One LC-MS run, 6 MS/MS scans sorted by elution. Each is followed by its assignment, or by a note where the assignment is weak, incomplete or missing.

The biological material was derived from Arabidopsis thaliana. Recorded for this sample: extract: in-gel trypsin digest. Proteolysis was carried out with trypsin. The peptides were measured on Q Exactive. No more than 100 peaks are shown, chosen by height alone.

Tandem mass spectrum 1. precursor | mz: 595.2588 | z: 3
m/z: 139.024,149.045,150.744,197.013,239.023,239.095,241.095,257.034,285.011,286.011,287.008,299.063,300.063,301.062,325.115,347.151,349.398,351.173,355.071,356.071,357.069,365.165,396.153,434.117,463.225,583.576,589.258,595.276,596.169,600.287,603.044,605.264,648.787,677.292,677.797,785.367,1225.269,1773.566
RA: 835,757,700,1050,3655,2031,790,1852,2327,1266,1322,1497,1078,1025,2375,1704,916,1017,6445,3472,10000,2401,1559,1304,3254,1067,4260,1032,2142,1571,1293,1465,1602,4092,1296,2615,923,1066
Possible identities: {"QGSSAGSSSSYGQHGSGSR": "fairly confident"}
Matched intensity: 25%
Bonds covered: 6 of 18
Peak annotations: y(5) (463.225); y(6) (600.287); y(8) (785.367); y(12)++ (605.264); y(13)++ (648.787); y(14)++ (677.292); precursor-H2O+++ (589.258); y(14)++ isotope (677.797)

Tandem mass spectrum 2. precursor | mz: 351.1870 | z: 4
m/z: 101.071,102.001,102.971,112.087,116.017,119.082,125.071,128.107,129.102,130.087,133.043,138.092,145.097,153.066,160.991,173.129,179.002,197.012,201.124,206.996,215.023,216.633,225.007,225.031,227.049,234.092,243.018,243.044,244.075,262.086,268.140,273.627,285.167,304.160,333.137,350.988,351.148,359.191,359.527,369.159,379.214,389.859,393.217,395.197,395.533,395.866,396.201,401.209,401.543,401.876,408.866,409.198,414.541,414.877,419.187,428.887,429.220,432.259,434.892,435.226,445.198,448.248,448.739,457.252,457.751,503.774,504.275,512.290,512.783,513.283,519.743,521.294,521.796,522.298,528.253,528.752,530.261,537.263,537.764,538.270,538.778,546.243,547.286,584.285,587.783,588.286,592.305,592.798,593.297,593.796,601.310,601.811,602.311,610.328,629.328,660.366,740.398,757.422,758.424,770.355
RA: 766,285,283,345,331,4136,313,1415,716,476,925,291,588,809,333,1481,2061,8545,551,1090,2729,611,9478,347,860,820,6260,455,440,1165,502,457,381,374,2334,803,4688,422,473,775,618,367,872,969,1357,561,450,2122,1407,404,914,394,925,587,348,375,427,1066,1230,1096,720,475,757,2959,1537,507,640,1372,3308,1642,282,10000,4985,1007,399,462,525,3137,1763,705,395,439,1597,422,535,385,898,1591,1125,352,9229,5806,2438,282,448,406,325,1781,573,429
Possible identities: {"VTC[+57.0215]QRPIDREK": "confident"}
Matched intensity: 45%
Bonds covered: 7 of 10
Peak annotations: y(3) (432.259); y(3)++ (216.633); y(4) (547.286); y(5) (660.366); y(6) (757.422); y(6)++ (379.214); y(8)++ (521.294); y(9)++ (601.310); y(9)+++ (401.209); y(10)+++ (434.892); b(2) (201.124); y(1)-H2O (129.102); y(1)-NH3 (130.087); y(4)-NH3 (530.261); y(6)-NH3 (740.398); y(8)-H2O++ (512.290); y(8)-NH3++ (512.783); y(9)-H2O++ (592.305); y(9)-NH3++ (592.798); a(2) (173.129); C[+57.0215]QR internal (445.198); TC[+57.0215]QR internal (546.243); imm(Q) (101.071); imm(R-NH3) (112.087); imm(C(cam)) (133.043); y(9)+++ isotope (401.543); y(9)+++ 2nd isotope (401.876); y(10)+++ isotope (435.226); y(8)-NH3++ isotope (513.283); y(8)++ isotope (521.796); y(8)++ 2nd isotope (522.298); y(9)-NH3++ isotope (593.297); y(9)-NH3++ 2nd isotope (593.796); y(9)++ isotope (601.811); y(9)++ 2nd isotope (602.311); y(6) isotope (758.424)

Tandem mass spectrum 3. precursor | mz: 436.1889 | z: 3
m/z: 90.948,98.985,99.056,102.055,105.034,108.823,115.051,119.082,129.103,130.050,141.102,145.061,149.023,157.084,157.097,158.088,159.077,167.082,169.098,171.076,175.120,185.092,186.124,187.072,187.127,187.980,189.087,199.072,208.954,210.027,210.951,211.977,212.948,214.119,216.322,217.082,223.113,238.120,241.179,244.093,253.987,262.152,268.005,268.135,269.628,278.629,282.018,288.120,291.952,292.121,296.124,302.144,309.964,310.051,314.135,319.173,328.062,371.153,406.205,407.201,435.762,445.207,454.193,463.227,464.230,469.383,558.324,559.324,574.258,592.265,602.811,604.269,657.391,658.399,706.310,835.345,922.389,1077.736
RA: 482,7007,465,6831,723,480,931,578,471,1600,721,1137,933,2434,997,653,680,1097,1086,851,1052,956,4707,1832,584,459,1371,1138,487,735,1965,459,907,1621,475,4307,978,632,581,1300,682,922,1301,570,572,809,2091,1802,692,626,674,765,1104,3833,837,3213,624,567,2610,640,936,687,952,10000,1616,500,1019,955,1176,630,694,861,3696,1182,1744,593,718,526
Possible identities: {"TDAPSEGGEGSGSR": "confident"}
Matched intensity: 41%
Bonds covered: 11 of 13
Peak annotations: y(1) (175.120); y(2) (262.152); y(3) (319.173); y(4) (406.205); y(5) (463.227); y(6) (592.265); y(8) (706.310); y(9) (835.345); y(10) (922.389); b(2) (217.082); b(3) (288.120); y(3)-NH3 (302.144); y(5)-H2O++ (223.113); y(6)-H2O (574.258); b(2)-H2O (199.072); b(5)-H2O (454.193); a(2) (189.087); EGG internal (244.093); PSE-H2O internal (296.124); PSE internal (314.135); imm(E) (102.055); y(5) isotope (464.230)

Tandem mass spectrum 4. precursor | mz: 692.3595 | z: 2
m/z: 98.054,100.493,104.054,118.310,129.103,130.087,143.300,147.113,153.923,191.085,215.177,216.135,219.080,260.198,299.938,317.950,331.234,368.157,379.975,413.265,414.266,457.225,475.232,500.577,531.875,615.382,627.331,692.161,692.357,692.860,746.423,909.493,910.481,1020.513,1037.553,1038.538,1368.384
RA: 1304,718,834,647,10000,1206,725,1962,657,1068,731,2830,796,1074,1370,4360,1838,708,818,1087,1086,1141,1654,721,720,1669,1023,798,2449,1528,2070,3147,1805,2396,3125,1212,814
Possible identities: {"MSKQYMANVALK": "confident"}
Matched intensity: 66%
Bonds covered: 8 of 11
Peak annotations: y(1) (147.113); y(2) (260.198); y(3) (331.234); y(6) (615.382); y(7) (746.423); y(8) (909.493); y(9) (1037.553); b(2) (219.080); b(4) (475.232); y(1)-H2O (129.103); y(1)-NH3 (130.087); y(9)-NH3 (1020.513); b(4)-H2O (457.225); a(2) (191.085); precursor++ (692.357); SK internal (216.135); imm(M) (104.054); precursor++ isotope (692.860)

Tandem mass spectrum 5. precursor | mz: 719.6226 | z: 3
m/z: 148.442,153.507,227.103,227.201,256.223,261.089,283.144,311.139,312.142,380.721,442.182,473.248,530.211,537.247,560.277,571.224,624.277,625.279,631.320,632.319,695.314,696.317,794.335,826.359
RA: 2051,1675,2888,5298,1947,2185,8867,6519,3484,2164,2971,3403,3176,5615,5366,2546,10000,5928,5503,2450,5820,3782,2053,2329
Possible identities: {"FYMEPETSDSGSMASGSM[+15.9949]AR": "fairly confident"}
Matched intensity: 81%
Bonds covered: 7 of 19
Peak annotations: y(5) (537.247); y(6) (624.277); y(7) (695.314); y(8) (826.359); b(2) (311.139); b(3) (442.182); b(4) (571.224); y(5)-CH4SO (473.248); y(6)-CH4SO (560.277); y(7)-CH4SO (631.320); a(2) (283.144); EP internal (227.103); ME internal (261.089); PETSD internal (530.211); y(6) isotope (625.279); y(7)-CH4SO isotope (632.319); y(7) isotope (696.317)

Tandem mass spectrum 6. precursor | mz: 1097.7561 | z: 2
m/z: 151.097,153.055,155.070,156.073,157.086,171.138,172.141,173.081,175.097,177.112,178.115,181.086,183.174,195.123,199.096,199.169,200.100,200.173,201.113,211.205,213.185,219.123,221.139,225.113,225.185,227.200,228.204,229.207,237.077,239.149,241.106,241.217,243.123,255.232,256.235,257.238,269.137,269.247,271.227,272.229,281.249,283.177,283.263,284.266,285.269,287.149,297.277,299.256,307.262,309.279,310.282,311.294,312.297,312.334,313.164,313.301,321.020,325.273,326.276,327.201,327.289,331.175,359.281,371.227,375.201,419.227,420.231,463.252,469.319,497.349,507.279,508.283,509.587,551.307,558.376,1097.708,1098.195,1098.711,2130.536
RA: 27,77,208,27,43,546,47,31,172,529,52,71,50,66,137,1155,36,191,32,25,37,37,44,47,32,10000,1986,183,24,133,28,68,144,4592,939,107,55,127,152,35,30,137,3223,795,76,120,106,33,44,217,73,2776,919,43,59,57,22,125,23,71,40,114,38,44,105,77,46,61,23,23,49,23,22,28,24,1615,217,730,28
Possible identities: no peptide assigned